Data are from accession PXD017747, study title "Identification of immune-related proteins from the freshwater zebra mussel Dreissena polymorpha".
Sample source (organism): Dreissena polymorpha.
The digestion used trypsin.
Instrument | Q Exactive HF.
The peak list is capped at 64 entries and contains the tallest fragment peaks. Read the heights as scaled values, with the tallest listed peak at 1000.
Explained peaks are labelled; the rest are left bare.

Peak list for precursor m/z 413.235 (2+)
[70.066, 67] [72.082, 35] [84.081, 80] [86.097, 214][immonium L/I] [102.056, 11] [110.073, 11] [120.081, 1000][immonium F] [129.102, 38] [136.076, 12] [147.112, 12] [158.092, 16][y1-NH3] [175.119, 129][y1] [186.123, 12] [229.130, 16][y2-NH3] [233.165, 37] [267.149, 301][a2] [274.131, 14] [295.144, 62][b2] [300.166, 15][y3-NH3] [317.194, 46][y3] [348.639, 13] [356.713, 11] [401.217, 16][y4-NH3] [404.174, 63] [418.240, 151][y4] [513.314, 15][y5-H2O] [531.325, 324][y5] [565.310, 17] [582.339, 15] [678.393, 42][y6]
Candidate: FFITAAR
Est. probability: 50%
Runners-up: FFLTAAR (50%)
The sequence fits with Ile and with Leu.
Measured neutral mass: 824.455 Da